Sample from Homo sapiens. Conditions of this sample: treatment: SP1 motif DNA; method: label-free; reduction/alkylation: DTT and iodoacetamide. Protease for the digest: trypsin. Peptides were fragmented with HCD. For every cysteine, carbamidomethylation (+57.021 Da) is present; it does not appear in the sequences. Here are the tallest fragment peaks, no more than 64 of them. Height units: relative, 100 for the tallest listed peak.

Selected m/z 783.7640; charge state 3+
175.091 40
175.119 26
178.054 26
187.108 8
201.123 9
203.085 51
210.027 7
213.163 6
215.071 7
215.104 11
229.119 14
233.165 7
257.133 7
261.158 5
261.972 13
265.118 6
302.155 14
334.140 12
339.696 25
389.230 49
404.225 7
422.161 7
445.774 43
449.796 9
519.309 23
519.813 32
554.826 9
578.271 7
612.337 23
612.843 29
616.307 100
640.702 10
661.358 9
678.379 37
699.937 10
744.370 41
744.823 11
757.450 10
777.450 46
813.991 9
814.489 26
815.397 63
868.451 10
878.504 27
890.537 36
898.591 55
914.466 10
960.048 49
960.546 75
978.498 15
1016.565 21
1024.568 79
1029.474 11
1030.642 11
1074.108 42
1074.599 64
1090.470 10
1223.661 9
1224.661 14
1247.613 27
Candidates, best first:
* AMVEYEIDLQKMPLGKLSKR: probable
Calculated monoisotopic mass: 2348.2596 Da; Mass error: +4.5 ppm; Matched intensity: 34%; Bonds covered: 9 of 19; Source protein: Poly [ADP-ribose] polymerase 1 (PARP1, P09874); Measured neutral mass: 2348.270 Da; Stretches of unproven order: A1-M2, L9-M12, P13-K19
Fragment matches:
175.091,a2
175.119,y1
203.085,b2
302.155,b3
449.796,y8++
699.937,y12++
757.450,y13++
813.991,y14++
878.504,y15++
898.591,y8
960.048,y16++
960.546,y16++ isotope
1024.568,y17++
1074.108,y18++